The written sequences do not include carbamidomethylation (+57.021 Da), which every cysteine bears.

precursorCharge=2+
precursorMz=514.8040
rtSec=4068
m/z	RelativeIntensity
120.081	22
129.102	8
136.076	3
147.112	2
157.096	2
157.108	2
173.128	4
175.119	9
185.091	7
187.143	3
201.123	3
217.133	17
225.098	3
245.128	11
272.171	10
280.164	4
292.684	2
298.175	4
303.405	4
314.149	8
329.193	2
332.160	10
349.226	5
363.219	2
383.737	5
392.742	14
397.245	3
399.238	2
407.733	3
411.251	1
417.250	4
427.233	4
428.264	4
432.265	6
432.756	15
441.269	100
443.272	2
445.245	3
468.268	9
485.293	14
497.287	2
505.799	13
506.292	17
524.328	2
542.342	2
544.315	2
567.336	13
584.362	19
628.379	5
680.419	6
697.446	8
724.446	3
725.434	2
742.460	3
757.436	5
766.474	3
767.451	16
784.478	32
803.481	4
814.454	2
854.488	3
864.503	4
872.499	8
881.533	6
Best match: FPSLAAVAPR
Chance of being right: 0.85
Mods: none
Calculated mass: 1027.5815 Da
Measured neutral mass: 1027.593 Da
Order taken from the database: A5-A8
Fragment matches:
* 441.269 = y9++
* 784.478 = y8+
* 120.081 = immonium F
* 584.362 = y6+
* 506.292 = prec-NH3++
* 217.133 = a2+
* 767.451 = y8-NH3+
* 432.756 = y9-NH3++
* 392.742 = y8++
* 567.336 = y6-NH3+
* 505.799 = prec-H2O++
* 245.128 = b2+
* 272.171 = y2+
* 332.160 = b3+
* 175.119 = y1+
* 697.446 = y7+
* 314.149 = b3-H2O+
* 432.265 = y9-H2O++
* 881.533 = y9+
* 680.419 = y7-NH3+
* 383.737 = y8-H2O++
* 757.436 = b8+
* 349.226 = y7++
* 427.233 = b4-H2O+
* 864.503 = y9-NH3+
* 766.474 = y8-H2O+
* 854.488 = b9+
* 445.245 = b4+
* 292.684 = y6++

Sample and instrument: Proteolysis was carried out with trypsin. Fragmentation technique: HCD.